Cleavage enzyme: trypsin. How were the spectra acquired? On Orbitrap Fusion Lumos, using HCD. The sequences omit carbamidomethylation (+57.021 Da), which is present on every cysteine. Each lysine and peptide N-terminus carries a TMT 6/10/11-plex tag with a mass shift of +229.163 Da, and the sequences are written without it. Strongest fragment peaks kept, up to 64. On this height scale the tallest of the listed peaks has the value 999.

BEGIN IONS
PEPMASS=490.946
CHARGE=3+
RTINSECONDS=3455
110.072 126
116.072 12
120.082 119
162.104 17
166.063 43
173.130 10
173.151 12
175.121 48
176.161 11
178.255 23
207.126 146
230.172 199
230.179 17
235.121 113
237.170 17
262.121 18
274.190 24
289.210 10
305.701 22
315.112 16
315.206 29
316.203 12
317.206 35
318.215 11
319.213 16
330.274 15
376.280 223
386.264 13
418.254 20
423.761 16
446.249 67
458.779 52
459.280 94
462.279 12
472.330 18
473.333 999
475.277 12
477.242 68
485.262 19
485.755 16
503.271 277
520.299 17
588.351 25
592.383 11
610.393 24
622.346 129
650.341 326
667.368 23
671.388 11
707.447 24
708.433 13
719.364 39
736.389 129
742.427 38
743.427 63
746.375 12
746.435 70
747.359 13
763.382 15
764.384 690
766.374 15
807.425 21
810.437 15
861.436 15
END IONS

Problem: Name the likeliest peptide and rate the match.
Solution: SEGFNPHPK 99%

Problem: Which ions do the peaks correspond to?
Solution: imm(H) (110.072) | imm(F) (120.082) | internal PH-CO (207.126) | cleaved tag (230.172) | internal PH (235.121) | y2++ (237.170) | internal FN (262.121) | a1 (289.210) | y3++ (305.701) | b1 (317.206) | y1 (376.280) | a2 (418.254) | b2 (446.249) | y2 (473.333) | a3 (475.277) | b3 (503.271) | y3-H2O (592.383) | y3 (610.393) | a4 (622.346) | b4 (650.341) | y4 (707.447) | a5 (736.389) | b5-H2O (746.375) | b5-NH3 (747.359) | b5 (764.384) | b6 (861.436)